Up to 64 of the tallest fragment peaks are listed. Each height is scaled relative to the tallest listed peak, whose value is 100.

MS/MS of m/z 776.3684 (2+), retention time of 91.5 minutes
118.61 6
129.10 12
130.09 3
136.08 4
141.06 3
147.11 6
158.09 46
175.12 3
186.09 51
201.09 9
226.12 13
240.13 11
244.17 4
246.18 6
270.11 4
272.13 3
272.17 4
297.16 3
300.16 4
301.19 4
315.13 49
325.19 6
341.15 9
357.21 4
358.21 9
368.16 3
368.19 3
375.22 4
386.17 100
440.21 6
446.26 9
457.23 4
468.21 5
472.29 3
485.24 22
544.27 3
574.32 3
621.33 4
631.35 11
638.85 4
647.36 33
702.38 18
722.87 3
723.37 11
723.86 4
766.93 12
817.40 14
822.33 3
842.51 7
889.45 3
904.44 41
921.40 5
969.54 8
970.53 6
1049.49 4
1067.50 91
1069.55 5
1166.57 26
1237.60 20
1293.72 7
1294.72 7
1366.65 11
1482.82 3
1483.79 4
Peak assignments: 147.11 y1 +K; 246.18 y2 +V; 375.22 y3 +E; 446.26 y4 +A; 574.32 y5 +Q; 631.35 y6 +G; 702.38 y7 +A; 817.40 y8 +D; 904.44 y9 +S; 1067.50 y10 +Y; 1166.57 y11 +V; 1237.60 y12 +A; 1366.65 y13 +E; 186.09 b2 +(+57.02)-GA; 315.13 b3 +E; 386.17 b4 +A; 485.24 b5 +V; 921.40 b9; 129.10 y1-H2O; 130.09 y1-NH3; 357.21 y3-H2O; 1049.49 y10-H2O; 368.16 b4-H2O; 158.09 a2; 201.09 internal AE; 272.13 internal AEA; 300.16 internal EAV; 136.08 Y immonium
Sequences that fit:
1) (+57.02)-GAEAVYSDAGQAEVK [0.70]

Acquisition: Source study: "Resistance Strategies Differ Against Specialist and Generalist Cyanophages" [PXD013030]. Experimental condition: organism: Synechococcus; treatment: cyanophage infection. Protease used: trypsin. These are HCD spectra acquired on Q Exactive.